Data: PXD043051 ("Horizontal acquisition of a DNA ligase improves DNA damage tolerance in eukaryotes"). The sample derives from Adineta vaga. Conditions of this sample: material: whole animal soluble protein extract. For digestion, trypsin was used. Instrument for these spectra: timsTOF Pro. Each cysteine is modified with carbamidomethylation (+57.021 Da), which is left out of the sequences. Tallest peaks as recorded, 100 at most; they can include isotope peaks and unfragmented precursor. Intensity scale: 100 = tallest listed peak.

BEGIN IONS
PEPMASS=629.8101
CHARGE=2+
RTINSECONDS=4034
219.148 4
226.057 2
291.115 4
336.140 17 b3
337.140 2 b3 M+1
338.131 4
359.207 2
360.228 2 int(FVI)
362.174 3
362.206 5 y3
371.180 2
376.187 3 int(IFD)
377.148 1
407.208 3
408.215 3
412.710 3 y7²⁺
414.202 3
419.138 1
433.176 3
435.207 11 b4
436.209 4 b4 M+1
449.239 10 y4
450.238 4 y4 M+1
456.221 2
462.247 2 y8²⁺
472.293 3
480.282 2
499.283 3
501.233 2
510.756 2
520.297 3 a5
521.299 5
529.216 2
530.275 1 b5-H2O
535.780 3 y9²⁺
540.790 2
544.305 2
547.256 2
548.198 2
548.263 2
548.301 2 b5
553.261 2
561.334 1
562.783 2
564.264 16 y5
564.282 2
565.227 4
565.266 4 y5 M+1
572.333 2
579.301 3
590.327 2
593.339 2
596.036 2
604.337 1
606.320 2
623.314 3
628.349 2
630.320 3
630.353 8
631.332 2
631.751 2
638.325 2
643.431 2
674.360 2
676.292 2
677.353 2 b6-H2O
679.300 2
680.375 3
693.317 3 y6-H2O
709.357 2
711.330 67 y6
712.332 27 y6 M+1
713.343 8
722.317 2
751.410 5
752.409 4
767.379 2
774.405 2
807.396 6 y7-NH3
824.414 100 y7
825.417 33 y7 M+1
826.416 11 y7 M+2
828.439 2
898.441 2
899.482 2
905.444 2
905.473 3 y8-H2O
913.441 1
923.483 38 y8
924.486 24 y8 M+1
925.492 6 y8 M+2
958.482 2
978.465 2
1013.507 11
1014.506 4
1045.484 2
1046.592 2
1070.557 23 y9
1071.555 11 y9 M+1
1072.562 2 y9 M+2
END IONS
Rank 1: GMFVIFDSTNK, probability 99%
Mods: none | Calculated mass: 1257.6064 Da | Cleavages seen: 7 of 10 | Residues the ladder does not order: G1-M2, T9-K11